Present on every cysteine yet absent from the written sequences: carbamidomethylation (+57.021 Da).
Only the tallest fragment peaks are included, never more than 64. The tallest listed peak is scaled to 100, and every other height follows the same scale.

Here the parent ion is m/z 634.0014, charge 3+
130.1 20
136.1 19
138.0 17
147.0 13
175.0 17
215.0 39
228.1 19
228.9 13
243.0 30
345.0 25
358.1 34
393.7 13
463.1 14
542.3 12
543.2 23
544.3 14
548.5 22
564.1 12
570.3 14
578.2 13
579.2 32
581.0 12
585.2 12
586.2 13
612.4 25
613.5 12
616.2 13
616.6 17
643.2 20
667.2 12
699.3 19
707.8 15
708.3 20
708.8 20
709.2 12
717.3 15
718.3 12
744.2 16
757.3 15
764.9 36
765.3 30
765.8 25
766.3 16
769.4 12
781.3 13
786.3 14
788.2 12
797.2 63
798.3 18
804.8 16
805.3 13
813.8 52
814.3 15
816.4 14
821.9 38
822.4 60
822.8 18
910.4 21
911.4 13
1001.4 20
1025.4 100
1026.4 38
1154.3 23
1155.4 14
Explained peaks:
y1 175.0
y4 543.2
y7 786.3
y7^2 393.7
y10^2 579.2
y11^2 643.2
y12^2 708.3
y13^2 764.9
y14^2 822.4
b7 744.2
b9 1001.4
y7-NH3 769.4
b11^2 or y15^3 586.2
First choice: GSLNNEEEKIGADIVRR (confident, 99%)
Molecular formula: C78H134N26O29 | Calculated monoisotopic mass: 1898.9810 Da | Precursor error: +0.7 ppm | Share of listed intensity explained: 21% | Cleavages seen: 9 of 16 | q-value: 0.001 | From protein: Chaperonin GroEL 1 (groEL1, Q119S1) | Species: Trichodesmium erythraeum | Residues whose order the peaks leave open: G1-L3, E8-K9, G11-D13, I14-R16

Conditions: The analysed material came from Trichodesmium erythraeum IMS101. Recorded for this sample: strain: IMS101. The protease here was trypsin. The measurements were made on Orbitrap Fusion. Fragment tolerance: 0.5 m/z.